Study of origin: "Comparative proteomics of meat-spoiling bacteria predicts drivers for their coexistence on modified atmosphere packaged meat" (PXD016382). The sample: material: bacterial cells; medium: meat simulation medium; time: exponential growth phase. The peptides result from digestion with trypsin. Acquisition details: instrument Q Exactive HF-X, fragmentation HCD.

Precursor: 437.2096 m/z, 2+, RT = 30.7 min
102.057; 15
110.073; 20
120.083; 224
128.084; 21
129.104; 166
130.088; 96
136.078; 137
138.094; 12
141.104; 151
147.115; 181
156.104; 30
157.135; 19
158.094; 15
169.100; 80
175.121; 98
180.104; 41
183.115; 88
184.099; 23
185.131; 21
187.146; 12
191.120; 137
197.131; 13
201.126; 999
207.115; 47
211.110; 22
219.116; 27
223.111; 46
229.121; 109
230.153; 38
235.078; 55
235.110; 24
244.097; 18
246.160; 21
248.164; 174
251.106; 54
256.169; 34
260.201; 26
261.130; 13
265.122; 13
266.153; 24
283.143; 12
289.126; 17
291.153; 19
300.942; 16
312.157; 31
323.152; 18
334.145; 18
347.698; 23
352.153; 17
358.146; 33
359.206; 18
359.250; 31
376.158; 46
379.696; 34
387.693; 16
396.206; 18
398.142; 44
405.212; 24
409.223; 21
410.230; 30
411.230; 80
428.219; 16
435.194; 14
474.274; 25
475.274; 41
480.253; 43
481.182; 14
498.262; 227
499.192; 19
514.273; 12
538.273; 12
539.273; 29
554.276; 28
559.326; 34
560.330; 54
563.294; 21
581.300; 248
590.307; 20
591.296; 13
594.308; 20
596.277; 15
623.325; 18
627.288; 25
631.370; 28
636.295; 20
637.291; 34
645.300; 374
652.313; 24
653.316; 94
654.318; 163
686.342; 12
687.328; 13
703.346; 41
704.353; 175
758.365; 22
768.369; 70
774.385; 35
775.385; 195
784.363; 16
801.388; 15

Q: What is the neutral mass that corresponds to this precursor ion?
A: Using (m/z − 1.00728) × 2, the mass is 872.405 Da.

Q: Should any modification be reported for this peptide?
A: Yes. Modification list: oxidation on M3.

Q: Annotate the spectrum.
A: 147.115 [y1 +K], 248.164 [y2 +T], 411.230 [y3 +Y], 498.262 [y4 +S], 645.300 [y5 +M[+15.9949]], 323.152 [y5^2+], 379.696 [y6^2+ +L], 229.121 [b2 +DL], 376.158 [b3 +M[+15.9949]], 129.104 [y1-H2O], 130.088 [y1-NH3], 230.153 [y2-H2O], 480.253 [y4-H2O], 581.300 [y5-CH4SO], 627.288 [y5-H2O], 291.153 [y5-CH4SO^2+], 347.698 [y6-CH4SO^2+], 211.110 [b2-H2O], 312.157 [b3-CH4SO], 358.146 [b3-H2O], 201.126 [a2], 405.212 [precursor-CH4SO^2+], 223.111 [int(SY-CO)], 235.078 [int(M[+15.9949]S)], 251.106 [int(SY)], 261.130 [int(LM[+15.9949])], 265.122 [int(YT)], 334.145 [int(SYT-H2O)], 352.153 [int(SYT)], 398.142 [int(M[+15.9949]SY)], 499.192 [int(M[+15.9949]SYT)], 136.078 [imm(Y)]

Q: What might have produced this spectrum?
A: DLM[+15.9949]SYTK (prob. 99%)

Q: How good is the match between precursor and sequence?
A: From the calculated m/z, 437.2048, an error of +11.1 ppm follows.

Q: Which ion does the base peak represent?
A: Peak m/z 201.126 -> a2: the first 2 residues (DL), charge 1+, minus CO.

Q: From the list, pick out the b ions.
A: b2 and b3.

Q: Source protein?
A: Phosphoglucomutase (C122C_0454, A0ABP2B375, Leuconostoc gasicomitatum), residues 560 to 566; it is shared, with other genes numbering 1.